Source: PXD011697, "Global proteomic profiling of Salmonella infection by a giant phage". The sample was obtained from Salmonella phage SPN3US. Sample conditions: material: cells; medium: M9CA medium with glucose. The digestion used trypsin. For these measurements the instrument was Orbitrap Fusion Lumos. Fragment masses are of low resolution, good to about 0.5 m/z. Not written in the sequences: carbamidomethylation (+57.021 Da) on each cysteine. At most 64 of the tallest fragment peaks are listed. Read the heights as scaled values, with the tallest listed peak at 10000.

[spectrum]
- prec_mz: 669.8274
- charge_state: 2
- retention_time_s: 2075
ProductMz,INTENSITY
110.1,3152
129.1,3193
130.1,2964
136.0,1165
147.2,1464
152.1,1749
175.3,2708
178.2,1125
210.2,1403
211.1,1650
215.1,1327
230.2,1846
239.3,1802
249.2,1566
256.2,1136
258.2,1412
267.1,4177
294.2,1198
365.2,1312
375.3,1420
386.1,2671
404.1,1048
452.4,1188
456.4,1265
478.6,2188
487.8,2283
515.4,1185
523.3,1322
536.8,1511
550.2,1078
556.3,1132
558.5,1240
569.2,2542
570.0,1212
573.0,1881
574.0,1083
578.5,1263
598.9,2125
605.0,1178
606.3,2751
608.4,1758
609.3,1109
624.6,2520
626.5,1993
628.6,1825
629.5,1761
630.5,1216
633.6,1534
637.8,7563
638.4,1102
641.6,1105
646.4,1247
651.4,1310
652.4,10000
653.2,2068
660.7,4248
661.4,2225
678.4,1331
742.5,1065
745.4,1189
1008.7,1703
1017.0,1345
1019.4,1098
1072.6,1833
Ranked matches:
1) HEHELVTQAM(ox)K 0.99
PTMs: oxidation on M10
Formula: C56H91N17O19S
Calculated monoisotopic mass: 1337.6398 Da
Cleavages seen: 7 of 10
Observed mass: 1337.640 Da
Order not shown by the fragments: H1-E2, E4-L5, T7-Q8
Peaks accounted for: 129.1 (y1-H2O) | 147.2 (y1) | 249.2 (b2-H2O) | 267.1 (b2) | 294.2 (y2) | 365.2 (y3) | 386.1 (b3-H2O) | 404.1 (b3) | 536.8 (y9^2) | 646.4 (b5) | 660.7 (precursor-H2O^2) | 745.4 (b6) | 1072.6 (y9)